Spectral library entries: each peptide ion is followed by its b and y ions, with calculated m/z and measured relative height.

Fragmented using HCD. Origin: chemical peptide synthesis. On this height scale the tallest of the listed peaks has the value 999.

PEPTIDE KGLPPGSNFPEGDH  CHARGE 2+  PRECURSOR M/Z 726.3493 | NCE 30
156.0768 432 "y1"
186.1237 31 "b2"
271.1037 42 "y2"
299.2078 274 "b3"
328.1252 112 "y3"
396.2605 76 "b4"
457.1678 17 "y4"
493.3133 7 "b5"
528.7227 100 "y10++"
550.3348 7 "b6"
554.2205 228 "y5"
577.2491 999 "y11++"
633.7911 13 "y12++"
637.3668 11 "b7"
648.8146 9 "b13++"
701.2889 36 "y6"
751.4097 17 "b8"
815.3318 16 "y7"
898.4781 77 "b9"
902.3639 26 "y8"
959.3854 65 "y9"
995.5309 7 "b10"
1056.4381 182 "y10"
1124.5735 35 "b11"
1153.4908 325 "y11"
1181.5950 11 "b12"
1296.6219 70 "b13"
1323.5964 16 "y13"

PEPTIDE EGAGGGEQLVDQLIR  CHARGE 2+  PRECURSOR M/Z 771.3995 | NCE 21
175.1190 511 "y1"
187.0713 43 "b2"
258.1085 54 "b3"
288.2030 293 "y2"
315.1299 66 "b4"
372.1514 76 "b5"
401.2871 199 "y3"
429.1729 57 "b6"
492.7955 13 "y8++"
529.3456 259 "y4"
557.3168 7 "y9++"
558.2155 126 "b7"
585.8275 17 "y10++"
614.3383 52 "y11++"
642.8489 314 "y12++"
644.3726 999 "y5"
678.3675 213 "y13++"
686.2740 107 "b8"
706.8782 69 "y14++"
743.4410 640 "y6"
799.3581 150 "b9"
856.5251 377 "y7"
898.4265 178 "b10"
984.5837 283 "y8"
1013.4534 77 "b11"
1113.6262 89 "y9"
1141.5120 32 "b12"
1170.6477 124 "y10"
1227.6692 92 "y11"
1254.5961 53 "b13"
1284.6907 75 "y12"
1355.7278 7 "y13"
1367.6802 75 "b14"

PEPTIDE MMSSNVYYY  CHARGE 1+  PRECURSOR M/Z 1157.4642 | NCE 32
182.0812 35 "y1"
263.0883 822 "b2"
345.1445 376 "y2"
350.1203 540 "b3"
437.1523 63 "b4"
551.1953 393 "b5"
650.2637 999 "b6"
813.3270 172 "b7"
976.3903 25 "b8"

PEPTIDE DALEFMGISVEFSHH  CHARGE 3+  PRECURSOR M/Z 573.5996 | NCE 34
156.0768 823 "y1"
187.0713 659 "b2"
293.1357 189 "y2"
300.1554 271 "b3"
378.1772 58 "y6++"
380.1677 159 "y3"
421.6932 84 "y7++"
429.1980 63 "b4"
506.7460 78 "y9++"
527.2361 231 "y4"
572.2662 130 "y10++"
645.8004 72 "y11++"
656.2787 503 "y5"
755.3471 264 "y6"
842.3792 999 "y7"
955.4632 145 "y8"
1012.4847 493 "y9"
1143.5251 160 "y10"